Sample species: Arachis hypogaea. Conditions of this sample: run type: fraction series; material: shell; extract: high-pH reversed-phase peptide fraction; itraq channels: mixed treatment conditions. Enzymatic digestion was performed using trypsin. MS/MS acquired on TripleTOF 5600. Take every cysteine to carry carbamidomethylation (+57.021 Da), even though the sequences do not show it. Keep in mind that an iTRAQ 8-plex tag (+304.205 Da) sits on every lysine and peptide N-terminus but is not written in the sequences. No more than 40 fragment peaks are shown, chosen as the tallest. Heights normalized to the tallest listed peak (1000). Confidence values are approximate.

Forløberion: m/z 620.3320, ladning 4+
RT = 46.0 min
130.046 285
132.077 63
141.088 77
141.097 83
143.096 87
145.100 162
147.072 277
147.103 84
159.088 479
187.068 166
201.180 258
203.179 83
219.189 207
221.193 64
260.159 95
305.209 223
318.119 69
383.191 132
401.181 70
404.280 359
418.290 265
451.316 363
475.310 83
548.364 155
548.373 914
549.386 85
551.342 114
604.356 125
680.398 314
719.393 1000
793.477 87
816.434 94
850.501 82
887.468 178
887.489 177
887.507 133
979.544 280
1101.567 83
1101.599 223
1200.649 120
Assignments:
451.316 → y1+ +K
548.373 → y2+ +P
418.290 → b1+ +I
475.310 → b2+ +G
604.356 → b3+ +E
719.393 → b4+ +D
816.434 → b5+ +P
887.468 → b6+ +A
1101.567 → b8+ +VD
1200.649 → b9+ +V
383.191 → int DPAV
401.181 → int DVW
159.088 → imm W
305.209 → whole tag
Candidate peptides:
#1 IGEDPAVDVWMADNLPK [very strong]
Modifications: only the fixed ones
Formula: C97[13C]14H176N26[15N]2O33S
Mass error: -3.9 ppm
Intensity explained: 50%
Bonds covered: 10 of 16
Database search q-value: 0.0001
Source protein: Xaa-Pro aminopeptidase P (Ahy_B05g079414, A0A444Z9S5)
Protein positions: 87-103
Species: Arachis hypogaea
Measured neutral mass: 2477.299 Da